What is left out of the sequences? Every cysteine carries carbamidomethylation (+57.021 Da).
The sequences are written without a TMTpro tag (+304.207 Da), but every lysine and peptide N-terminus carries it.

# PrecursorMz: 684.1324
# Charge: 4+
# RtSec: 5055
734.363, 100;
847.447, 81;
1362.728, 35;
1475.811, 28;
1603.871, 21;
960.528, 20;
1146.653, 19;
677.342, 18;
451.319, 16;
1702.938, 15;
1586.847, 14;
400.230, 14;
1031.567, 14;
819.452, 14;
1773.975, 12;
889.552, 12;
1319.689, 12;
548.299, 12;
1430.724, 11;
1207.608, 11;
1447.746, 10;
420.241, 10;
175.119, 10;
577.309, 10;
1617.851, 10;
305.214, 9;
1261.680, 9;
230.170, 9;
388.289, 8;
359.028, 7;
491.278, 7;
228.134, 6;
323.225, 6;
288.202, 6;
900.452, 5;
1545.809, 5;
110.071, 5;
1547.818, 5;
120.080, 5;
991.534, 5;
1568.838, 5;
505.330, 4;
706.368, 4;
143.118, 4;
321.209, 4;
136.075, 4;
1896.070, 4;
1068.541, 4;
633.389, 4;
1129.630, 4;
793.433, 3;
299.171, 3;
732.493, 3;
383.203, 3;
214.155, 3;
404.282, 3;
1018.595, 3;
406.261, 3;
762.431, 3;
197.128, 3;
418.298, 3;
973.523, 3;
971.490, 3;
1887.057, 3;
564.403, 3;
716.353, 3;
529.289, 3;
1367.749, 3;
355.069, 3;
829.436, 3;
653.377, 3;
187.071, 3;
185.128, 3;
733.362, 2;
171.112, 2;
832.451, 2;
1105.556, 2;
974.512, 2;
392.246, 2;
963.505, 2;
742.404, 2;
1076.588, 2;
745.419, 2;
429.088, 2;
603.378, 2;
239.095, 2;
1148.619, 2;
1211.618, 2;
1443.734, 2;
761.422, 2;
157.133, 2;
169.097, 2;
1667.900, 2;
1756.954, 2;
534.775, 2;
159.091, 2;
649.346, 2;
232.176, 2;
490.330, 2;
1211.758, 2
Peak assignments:
175.119: y1
400.230: y3
889.552: y5
1018.595: y6
1146.653: y7
1261.680: y8
1362.728: y9
1475.811: y10
1603.871: y11
1702.938: y12
1773.975: y13
1887.057: y14
420.241: b1
491.278: b2
548.299: b3
677.342: b4
734.363: b5
847.447: b6
960.528: b7
1031.567: b8
383.203: y3-NH3
1129.630: y7-NH3
1586.847: y11-NH3
793.433: y11-H2O²⁺
1756.954: y13-NH3
716.353: b5-H2O
829.436: b6-H2O
392.246: a1
649.346: a4
706.368: a5
819.452: a6
143.118: internal GL-CO
157.133: internal LA-CO
171.112: internal GL
185.128: internal LA
187.071: internal GE
228.134: internal VQ
299.171: internal AVQ
490.330: internal GK
305.214: whole tag
Rank 1: DAGEGLLAVQITDQEGKPQR
Confidence in the match: very strong, 99%
Mods: only the fixed ones
Error: +1.9 ppm
Cleavages seen: 17 of 19
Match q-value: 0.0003
Source protein: Filamin-B (Flnb, Q80X90)
Position in protein: 1546-1565
Organism: Mus musculus
Order taken from the database: G16-K17, P18-Q19

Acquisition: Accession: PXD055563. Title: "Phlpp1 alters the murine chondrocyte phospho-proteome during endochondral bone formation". The sample under study is from Mus musculus. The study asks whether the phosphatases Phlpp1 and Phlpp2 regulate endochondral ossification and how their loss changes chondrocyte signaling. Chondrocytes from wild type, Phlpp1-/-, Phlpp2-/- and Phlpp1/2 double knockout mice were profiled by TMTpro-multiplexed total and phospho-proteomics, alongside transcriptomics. Conditions of this sample: material: chondrocytes; extract: total protein (unenriched); fraction: 10. Protease for the digest: trypsin. The instrument in this experiment was Orbitrap Fusion Lumos.